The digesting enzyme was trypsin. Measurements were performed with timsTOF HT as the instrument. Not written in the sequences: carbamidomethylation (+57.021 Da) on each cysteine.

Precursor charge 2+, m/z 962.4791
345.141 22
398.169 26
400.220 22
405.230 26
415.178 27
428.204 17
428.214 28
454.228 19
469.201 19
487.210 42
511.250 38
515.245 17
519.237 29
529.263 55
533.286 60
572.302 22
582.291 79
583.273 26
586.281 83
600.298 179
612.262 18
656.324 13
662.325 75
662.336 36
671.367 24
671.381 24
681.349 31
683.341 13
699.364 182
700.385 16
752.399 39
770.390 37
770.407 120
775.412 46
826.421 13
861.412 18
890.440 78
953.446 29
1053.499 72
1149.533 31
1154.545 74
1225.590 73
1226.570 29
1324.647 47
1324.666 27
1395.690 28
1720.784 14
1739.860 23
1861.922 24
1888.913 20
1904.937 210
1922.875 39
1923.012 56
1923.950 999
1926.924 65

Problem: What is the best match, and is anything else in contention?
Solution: LADQTAVATYDIEQMVR
Match confidence: very strong
Could also be: none

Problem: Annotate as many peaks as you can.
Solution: 1923.95 [parent], 699.36 [b7], 600.30 [b6], 770.41 [b8], 582.29 [b6-H2O], 890.44 [y7], 662.33 [y5], 1154.55 [y9], 1225.59 [y10], 1053.50 [y8], 533.29 [y4], 529.26 [b5], 775.41 [y6], 752.40 [b8-H2O], 511.25 [b5-H2O], 681.35 [b7-H2O], 1149.53 [b11], 428.21 [b4], 1395.69 [y12], 1324.67 [y11], 405.23 [y3], 583.27 [b6-NH3], 671.37 [a7], 1739.86 [y15], 345.14 [internal DQT], 400.22 [a4], 572.30 [a6], 861.41 [y15-H2O^2]